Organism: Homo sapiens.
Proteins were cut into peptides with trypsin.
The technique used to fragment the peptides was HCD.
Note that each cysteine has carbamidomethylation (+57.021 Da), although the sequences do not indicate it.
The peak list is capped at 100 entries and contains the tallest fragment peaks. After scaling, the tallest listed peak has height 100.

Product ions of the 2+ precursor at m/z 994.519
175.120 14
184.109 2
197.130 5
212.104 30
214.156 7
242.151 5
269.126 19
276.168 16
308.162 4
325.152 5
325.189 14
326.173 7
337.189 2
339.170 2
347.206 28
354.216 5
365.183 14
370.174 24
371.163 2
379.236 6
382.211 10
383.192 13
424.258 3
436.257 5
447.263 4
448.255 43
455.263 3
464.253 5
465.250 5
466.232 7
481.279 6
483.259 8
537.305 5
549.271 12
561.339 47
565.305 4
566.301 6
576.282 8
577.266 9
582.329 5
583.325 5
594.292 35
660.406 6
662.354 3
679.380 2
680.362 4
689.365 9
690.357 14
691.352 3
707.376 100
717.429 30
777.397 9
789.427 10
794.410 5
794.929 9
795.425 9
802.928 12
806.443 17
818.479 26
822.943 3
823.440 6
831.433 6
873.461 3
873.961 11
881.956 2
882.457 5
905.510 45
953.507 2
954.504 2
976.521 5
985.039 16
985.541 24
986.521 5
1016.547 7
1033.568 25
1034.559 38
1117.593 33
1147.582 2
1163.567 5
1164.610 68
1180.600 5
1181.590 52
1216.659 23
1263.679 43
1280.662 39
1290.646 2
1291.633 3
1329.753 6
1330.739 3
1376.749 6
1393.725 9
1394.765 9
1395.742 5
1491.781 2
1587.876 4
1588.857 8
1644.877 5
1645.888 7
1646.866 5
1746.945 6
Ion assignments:
y1 175.120
a2 214.156
b2 242.151
y2 276.168
b3-H2O 325.189
b3-NH3 326.173
y3 347.206
b4-H2O 382.211
b4-NH3 383.192
y4 448.255
y5 561.339
b6-H2O 594.292
y6 660.406
b7-H2O 707.376
y7 717.429
y15++ 794.929
y15++ iso1 795.425
b8-H2O 806.443
y8 818.479
y16++ 823.440
y17++ 873.961
y9 905.510
y10-NH3 1016.547
y10 1033.568
y11-NH3 1147.582
y11 1164.610
y12 1263.679
y13 1376.749
y14 1491.781
y15 1588.857
Peptide candidates:
1. QLTGPN[+0.9840]LVMQSTGVLTATR - 0.90
Chemical formula: C84H146N24O29S | Matched intensity: 52% | Bonds covered: 17 of 18 | Species: Homo sapiens | Measured neutral mass: 1987.023 Da | Stretches of unproven order: Q1-L2